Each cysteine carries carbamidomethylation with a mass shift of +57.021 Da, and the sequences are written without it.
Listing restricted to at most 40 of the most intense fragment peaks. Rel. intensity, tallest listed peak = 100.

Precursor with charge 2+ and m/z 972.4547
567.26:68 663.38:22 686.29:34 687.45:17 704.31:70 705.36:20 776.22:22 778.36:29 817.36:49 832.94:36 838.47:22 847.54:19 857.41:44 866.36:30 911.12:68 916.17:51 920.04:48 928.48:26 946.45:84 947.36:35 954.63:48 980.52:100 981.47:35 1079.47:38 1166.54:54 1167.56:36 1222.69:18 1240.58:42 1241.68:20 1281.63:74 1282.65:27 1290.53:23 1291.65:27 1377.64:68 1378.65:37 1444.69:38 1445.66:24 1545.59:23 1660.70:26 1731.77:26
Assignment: VLADTYDSVYLHPNSYS
Est. probability: 99%
Molecular formula: C88H126N20O30
Bond coverage: 13 of 16
Termini: one end was not made by the enzyme
Residues the ladder does not order: V1-L2, P13-S15
Assigned peaks: y(5) at 567.26, y(6) at 704.31, y(7) at 817.36, y(8) at 980.52, y(9) at 1079.47, y(10) at 1166.54, y(11) at 1281.63, y(12) at 1444.69, y(13) at 1545.59, y(14) at 1660.70, y(15) at 1731.77, y(15)^2 at 866.36, b(6) at 663.38, b(7) at 778.36, b(11) at 1240.58, b(12) at 1377.64, b(15)^2 at 838.47, b(16)^2 at 920.04, y(6)-18 at 686.29, b(9)-18 at 946.45, b(11)-18 at 1222.69, y(6)-18 M+1 at 687.45, y(6) M+1 at 705.36, b(9)-18 M+1 at 947.36, y(8) M+1 at 981.47, y(10) M+1 at 1167.56, b(11) M+1 at 1241.68, y(11) M+1 at 1282.65, b(12) M+1 at 1378.65, y(12) M+1 at 1445.66

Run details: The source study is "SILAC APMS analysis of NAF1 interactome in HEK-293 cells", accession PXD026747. This one is from Homo sapiens. Protein cleavage by trypsin. Mass spectrometer: LTQ Orbitrap Elite. Fragment m/z values are accurate only to about 0.5.